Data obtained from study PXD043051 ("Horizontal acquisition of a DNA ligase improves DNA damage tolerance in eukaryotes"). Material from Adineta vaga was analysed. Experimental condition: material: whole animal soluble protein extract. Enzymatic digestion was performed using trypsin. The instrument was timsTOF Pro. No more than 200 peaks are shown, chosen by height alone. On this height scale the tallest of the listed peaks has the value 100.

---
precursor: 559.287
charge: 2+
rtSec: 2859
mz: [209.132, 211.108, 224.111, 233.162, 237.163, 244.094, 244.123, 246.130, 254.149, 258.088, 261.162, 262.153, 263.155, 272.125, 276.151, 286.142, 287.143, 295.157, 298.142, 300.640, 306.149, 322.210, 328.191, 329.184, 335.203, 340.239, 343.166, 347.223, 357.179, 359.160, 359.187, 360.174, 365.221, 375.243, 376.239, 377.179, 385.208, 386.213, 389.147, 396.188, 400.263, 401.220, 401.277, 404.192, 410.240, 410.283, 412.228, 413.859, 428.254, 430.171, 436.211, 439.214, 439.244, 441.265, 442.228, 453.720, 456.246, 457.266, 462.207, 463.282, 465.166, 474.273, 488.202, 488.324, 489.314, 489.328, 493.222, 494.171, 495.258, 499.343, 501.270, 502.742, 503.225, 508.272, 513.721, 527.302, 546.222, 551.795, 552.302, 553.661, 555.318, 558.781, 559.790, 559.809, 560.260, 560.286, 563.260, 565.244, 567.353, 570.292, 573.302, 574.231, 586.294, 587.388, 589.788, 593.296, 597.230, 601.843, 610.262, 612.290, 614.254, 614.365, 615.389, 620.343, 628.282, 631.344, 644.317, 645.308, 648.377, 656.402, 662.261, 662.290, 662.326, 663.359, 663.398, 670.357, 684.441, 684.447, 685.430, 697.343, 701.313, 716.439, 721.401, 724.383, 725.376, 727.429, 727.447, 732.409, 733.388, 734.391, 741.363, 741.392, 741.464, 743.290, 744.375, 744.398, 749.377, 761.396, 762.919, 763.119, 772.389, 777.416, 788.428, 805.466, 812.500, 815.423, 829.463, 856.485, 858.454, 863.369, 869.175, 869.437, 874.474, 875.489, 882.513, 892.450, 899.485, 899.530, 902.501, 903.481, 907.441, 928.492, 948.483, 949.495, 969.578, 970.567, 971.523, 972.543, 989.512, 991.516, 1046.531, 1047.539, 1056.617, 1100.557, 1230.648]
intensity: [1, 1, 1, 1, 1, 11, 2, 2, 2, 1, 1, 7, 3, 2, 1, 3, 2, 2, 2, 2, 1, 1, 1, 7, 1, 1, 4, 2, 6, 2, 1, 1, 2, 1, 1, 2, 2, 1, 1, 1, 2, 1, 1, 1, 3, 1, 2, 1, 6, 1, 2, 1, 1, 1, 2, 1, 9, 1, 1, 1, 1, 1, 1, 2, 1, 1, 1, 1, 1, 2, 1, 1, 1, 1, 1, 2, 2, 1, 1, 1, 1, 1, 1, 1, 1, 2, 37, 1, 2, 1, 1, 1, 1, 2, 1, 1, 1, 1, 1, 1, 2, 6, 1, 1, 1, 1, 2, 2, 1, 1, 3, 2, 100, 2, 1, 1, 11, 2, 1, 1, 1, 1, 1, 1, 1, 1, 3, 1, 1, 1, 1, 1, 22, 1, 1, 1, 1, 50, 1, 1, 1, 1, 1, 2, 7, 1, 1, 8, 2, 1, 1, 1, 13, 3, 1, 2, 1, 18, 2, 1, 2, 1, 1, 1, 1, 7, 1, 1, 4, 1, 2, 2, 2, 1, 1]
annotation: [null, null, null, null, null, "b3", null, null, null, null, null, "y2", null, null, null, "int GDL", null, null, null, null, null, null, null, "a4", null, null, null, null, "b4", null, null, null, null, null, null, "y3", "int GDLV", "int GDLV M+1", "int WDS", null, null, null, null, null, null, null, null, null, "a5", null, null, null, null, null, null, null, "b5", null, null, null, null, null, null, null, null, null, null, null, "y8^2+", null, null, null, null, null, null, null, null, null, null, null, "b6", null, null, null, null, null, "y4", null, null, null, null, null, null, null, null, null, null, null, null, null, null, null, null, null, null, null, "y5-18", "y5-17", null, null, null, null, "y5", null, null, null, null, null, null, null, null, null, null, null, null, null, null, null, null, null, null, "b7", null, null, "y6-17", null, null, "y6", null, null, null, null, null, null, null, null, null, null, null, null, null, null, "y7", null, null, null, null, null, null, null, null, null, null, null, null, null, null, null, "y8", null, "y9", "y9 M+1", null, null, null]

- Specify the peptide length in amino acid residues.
  Residues: 10.

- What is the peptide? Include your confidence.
  AGDLVVWDSR
Conf.: firm
Likely co-fragmented peptide: FASAGPVLSIR/2 at m/z 559.32, with y4 (488.324), y5 (587.388), y6 (684.441), y7 (741.464), y8 (812.500), y9 (899.530), y10 (970.567)